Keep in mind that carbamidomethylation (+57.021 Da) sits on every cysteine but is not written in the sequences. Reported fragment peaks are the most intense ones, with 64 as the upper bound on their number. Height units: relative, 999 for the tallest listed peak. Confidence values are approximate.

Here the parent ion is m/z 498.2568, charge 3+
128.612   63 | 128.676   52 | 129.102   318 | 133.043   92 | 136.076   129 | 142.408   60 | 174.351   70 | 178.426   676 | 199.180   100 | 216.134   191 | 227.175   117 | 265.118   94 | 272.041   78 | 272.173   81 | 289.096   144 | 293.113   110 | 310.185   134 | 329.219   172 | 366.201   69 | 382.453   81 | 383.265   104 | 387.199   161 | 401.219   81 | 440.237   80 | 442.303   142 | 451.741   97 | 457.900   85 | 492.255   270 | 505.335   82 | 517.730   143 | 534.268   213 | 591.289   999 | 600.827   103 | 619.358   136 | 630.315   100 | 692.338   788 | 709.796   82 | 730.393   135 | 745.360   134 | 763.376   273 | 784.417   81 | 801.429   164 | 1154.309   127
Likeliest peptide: SKLICQATGFS[Formyl]PR
Posterior probability: 90%
PTMs: formylation on S11 | Formula: C64H105N19O20S | Share of listed intensity explained: 60% | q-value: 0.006 | Precursor neutral mass: 1491.749 Da | Order taken from the database: S1-K2, C5-Q6, P12-R13
Peak identities: [(133.043, "Imm-C(cam)"), (199.180, "internal-LI-CO"), (216.134, "b2+"), (227.175, "internal-LI"), (272.173, "y2+"), (289.096, "internal-CQ"), (329.219, "b3+"), (387.199, "y3+"), (401.219, "b7++"), (442.303, "b4+"), (451.741, "b8++"), (492.255, "precursor-H2O+++"), (534.268, "y4+"), (591.289, "y5+"), (630.315, "y11-H2O++"), (692.338, "y6+"), (730.393, "b6+"), (745.360, "y7-H2O+"), (763.376, "y7+"), (801.429, "b7+")]

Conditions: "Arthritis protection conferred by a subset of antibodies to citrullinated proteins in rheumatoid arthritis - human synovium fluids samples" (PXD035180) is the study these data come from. Sample species: Homo sapiens. Experimental condition: material: synovial fluid, immunoprecipitated; clinical group: rheumatoid arthritis. enzyme=trypsin. MS/MS on Orbitrap Fusion Lumos, fragmentation by HCD.